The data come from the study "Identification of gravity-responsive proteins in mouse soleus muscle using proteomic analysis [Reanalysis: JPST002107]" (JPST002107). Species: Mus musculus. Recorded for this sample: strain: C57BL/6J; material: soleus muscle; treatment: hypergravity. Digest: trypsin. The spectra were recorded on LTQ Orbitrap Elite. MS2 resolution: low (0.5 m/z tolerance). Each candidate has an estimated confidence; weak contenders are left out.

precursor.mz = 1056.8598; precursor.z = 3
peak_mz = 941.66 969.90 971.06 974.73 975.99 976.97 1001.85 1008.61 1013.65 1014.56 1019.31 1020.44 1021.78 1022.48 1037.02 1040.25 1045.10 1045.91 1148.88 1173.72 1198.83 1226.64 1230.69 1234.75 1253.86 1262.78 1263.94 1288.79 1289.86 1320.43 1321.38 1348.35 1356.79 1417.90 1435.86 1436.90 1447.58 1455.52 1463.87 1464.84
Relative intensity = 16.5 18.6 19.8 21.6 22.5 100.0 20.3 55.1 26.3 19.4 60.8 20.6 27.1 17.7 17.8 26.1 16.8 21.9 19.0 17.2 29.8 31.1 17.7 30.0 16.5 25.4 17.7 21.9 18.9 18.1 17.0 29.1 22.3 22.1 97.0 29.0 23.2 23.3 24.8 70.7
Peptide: YAMGKLSMLVLLPSC[Carbamidomethyl]SEDNVNSLQELEK [low, 60%]
Observed mass: 3167.558 Da
Annotation:
mz,ion
1173.72,y10
1288.79,y11
1289.86,y11 isotope
1417.90,b13 or y12
1447.58,b26²⁺